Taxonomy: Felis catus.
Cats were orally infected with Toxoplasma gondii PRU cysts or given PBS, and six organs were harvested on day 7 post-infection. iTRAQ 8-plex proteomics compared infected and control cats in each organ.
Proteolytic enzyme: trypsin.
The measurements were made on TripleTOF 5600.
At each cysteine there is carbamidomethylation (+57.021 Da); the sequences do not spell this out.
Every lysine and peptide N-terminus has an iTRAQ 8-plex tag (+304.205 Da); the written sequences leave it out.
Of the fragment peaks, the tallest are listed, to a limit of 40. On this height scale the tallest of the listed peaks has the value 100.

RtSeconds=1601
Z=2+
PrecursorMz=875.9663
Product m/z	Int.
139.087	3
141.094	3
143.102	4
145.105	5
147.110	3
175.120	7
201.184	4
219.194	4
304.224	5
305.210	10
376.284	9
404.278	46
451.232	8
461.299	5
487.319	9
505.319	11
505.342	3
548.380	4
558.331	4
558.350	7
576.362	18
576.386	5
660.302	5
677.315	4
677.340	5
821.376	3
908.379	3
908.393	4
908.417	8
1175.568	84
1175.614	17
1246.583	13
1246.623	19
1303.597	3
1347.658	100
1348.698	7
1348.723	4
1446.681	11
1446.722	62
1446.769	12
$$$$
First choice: VTAPAVSGSPEFER (99%)
Modified residues: only the fixed ones
Chemical formula: C70[13C]7H123N20[15N]O25
Calculated monoisotopic mass: 1749.9204 Da
Intensity explained: 65%
Bonds covered: 8 of 13
Protein's organism: Felis catus
Precursor neutral mass: 1749.918 Da
Order not shown by the fragments: P4-V6, G8-S9, P10-E11, F12-E13
What each peak is: {"y1": 175.12, "tag ion": 305.21, "a1": 376.28, "b1": 404.28, "y3": 451.23, "b2-H2O": 487.32, "b2": 505.32, "a3": 548.38, "b3-H2O": 558.35, "b3": 576.36, "y5-NH3": 660.30, "y5": 677.32, "y7": 821.38, "y8": 908.42, "y11": 1175.57, "y12": 1246.62, "y13": 1347.66}